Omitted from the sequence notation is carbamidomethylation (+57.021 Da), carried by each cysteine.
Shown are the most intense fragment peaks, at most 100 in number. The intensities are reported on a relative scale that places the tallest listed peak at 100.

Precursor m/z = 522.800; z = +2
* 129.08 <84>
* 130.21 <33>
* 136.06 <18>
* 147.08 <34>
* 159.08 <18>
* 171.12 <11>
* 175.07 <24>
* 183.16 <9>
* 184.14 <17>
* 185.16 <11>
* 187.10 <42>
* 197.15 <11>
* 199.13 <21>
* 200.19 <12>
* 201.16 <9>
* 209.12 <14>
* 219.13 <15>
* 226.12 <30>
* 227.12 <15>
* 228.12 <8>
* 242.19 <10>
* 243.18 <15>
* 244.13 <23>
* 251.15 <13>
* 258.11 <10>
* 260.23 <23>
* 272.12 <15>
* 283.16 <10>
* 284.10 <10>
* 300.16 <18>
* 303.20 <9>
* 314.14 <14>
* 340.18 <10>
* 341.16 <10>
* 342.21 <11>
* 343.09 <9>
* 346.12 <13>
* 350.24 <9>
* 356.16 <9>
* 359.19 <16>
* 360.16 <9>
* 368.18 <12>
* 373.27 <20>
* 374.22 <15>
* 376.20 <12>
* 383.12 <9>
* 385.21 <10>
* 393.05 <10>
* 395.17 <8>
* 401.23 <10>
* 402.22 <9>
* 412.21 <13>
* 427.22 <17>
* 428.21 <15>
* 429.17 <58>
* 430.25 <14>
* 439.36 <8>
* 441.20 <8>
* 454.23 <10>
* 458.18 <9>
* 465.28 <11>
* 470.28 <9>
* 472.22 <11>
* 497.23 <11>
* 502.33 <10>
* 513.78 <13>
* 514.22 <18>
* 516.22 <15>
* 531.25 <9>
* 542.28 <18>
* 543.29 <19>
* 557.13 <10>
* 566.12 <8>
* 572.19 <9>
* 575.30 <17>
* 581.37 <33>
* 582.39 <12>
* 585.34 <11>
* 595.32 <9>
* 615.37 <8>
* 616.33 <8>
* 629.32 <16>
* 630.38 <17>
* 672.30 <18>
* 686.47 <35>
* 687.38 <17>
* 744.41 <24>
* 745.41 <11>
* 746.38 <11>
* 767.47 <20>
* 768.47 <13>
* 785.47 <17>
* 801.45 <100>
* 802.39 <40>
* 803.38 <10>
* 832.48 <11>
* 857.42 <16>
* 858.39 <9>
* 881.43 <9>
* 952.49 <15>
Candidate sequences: {"DKDALEILK": "very high, 99%"}
Modified residues: none
Chemical formula: C46H81N11O16
Bonds covered: 7 of 8
Protein: Farnesyl-diphosphate farnesyltransferase (Tery_2043, Q113N9)
Protein positions: 6-14
Neutral mass: 1043.585 Da
Peak assignments:
- y1, 147.08
- y2, 260.23
- y3, 373.27
- y4, 502.33
- y5, 615.37
- y6, 686.47
- y7, 801.45
- b2, 244.13
- b3, 359.19
- b5, 543.29
- b6, 672.30
- b7, 785.47
- y1-H2O, 129.08
- y2-H2O, 242.19
- b2-H2O, 226.12
- b3-NH3, 342.21
- b4-H2O, 412.21
- b8-NH3, 881.43
- parent-H2O 2+, 513.78
- y6 M+1, 687.38
- y7 M+1, 802.39

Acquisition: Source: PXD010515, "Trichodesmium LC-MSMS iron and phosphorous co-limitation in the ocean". Sample organism: Trichodesmium erythraeum IMS101. Sample details: strain: IMS101. The proteins were cleaved with trypsin. Instrument | Orbitrap Fusion. Fragment tolerance: 0.5 m/z.